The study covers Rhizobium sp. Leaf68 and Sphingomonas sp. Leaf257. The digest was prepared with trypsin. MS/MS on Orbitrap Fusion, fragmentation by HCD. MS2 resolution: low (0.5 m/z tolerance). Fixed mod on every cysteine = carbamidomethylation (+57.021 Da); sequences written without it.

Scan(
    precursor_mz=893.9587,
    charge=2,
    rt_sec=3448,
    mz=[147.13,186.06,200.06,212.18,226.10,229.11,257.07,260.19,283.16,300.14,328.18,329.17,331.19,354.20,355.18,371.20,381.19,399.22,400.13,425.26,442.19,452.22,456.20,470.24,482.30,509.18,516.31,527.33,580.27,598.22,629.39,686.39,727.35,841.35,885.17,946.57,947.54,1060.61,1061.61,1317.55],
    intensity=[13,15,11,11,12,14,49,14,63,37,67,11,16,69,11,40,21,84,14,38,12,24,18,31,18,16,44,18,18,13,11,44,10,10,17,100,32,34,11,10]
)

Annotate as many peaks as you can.
y1 +K at 147.13, y2 +L at 260.19, y3 +A at 331.19, y5 +GQ at 516.31, y6 +L at 629.39, y7 +G at 686.39, y9 +PY at 946.57, y10 +N at 1060.61, y13 +GAE at 1317.55, b3 +AAG at 200.06, b4 +G at 257.07, b5 +A at 328.18, b6 +A at 399.22, b7 +A at 470.24, b8 +G at 527.33, b9 +A at 598.22, b10 +E at 727.35, b11 +N at 841.35, b6-18 at 381.19, b7-18 at 452.22, b8-18 at 509.18, b9-18 at 580.27, a4 at 229.11, a5 at 300.14, a6 at 371.20, a7 or y4-17 at 442.19, precursor-18^2+ at 885.17, b6 isotope at 400.13, y9 isotope at 947.54, y10 isotope at 1061.61

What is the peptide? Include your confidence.
AAGGAAAGAENPYGLGQALK
Conf.: firm

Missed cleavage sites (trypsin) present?
Missed sites: 0.

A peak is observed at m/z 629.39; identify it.
The peak at m/z 629.39 comes from y6, that is, the last 6 residues (LGQALK), charge 1+.

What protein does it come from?
Biopolymer transport protein ExbB (HKX05_04180, A0A7Y7QV49, Sphingomonas sanguinis), residues 7 to 26; it is shared, with other genes numbering 3.